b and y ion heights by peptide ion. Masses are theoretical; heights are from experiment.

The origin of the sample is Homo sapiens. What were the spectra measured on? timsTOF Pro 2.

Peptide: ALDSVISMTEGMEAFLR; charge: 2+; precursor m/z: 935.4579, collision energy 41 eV
[
	1271.576  65.0 <y11>
	1235.565  36.9 <b12>
	1184.544  62.2 <y10>
	1053.503  27.2 <y9>
	952.456  38.8 <y8>
	918.460  87.4 <b9>
	823.413  77.7 <y7>
	817.412  70.8 <b8>
	766.392  55.3 <y6>
	686.372  21.4 <b7>
	635.351  64.1 <y5>
	599.340  49.5 <b6>
	486.256  96.1 <b5>
	387.187  89.3 <b4>
	300.155  100.0 <b3>
]

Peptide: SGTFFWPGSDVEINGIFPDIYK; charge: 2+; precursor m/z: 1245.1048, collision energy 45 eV
[
	1082.458  100.0 <b10>
	1066.557  74.6 <y9>
	782.408  30.0 <y6>
	726.325  51.8 <b6>
	635.340  30.9 <y5>
	540.245  43.6 <b5>
]

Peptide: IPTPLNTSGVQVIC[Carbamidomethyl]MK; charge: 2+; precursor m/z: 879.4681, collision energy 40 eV
[
	1547.792  32.0 <y14>
	1446.744  45.6 <y13>
	1320.752  23.1 <b13>
	1207.668  32.6 <b12>
	1122.565  39.5 <y10>
	1108.600  23.1 <b11>
	1021.517  6.8 <y9>
	980.541  21.1 <b10>
	934.485  64.0 <y8>
	881.473  62.6 <b9>
	877.463  31.3 <y7>
	824.451  46.3 <b8>
	778.395  39.5 <y6>
	650.336  29.9 <y5>
	636.372  17.7 <b6>
	551.268  69.4 <y4>
	522.329  45.6 <b5>
	438.184  87.7 <y3>
	312.192  74.2 <b3>
	278.153  51.7 <y2>
	211.144  100.0 <b2>
]

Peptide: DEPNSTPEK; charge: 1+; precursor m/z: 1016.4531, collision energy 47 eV
[
	901.426  64.4 <y8>
	772.384  65.8 <y7>
	644.252  75.3 <b6>
	561.288  87.7 <y5>
	474.256  100.0 <y4>
	373.208  91.8 <y3>
]